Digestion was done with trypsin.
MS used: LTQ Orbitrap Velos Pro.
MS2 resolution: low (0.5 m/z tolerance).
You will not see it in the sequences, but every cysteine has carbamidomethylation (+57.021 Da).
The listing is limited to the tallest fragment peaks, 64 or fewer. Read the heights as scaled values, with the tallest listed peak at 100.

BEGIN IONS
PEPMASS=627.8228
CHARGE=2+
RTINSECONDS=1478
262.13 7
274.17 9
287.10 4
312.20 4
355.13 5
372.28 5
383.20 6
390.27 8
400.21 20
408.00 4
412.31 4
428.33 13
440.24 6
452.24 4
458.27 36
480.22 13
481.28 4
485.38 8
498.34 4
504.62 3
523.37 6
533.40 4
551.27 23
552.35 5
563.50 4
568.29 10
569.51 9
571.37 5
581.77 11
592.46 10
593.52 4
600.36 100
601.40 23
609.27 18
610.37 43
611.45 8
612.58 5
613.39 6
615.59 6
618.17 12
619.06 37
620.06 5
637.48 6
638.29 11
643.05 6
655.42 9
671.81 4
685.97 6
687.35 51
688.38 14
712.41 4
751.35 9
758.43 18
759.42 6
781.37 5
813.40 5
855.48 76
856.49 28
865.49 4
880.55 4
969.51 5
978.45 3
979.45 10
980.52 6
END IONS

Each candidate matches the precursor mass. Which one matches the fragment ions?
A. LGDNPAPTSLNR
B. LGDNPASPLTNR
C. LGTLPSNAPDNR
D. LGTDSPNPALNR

Candidate B: LGDNPASPLTNR. Matched ions (b and y): 9 for A, 13 for B, 3 for C and 2 for D.

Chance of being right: 0.99
Peak assignments:
mz,ion
390.27,y3
600.36,y5
687.35,y6
758.43,y7
855.48,y8
428.33,y8++
969.51,y9
571.37,y11++
400.21,b4
568.29,b6
655.42,b7
865.49,b9
383.20,b4-NH3
480.22,b5-NH3
551.27,b6-NH3
638.29,b7-NH3
619.06,precursor-H2O++
481.28,b5-NH3 isotope
552.35,b6-NH3 isotope
601.40,y5 isotope
688.38,y6 isotope
759.42,y7 isotope
856.49,y8 isotope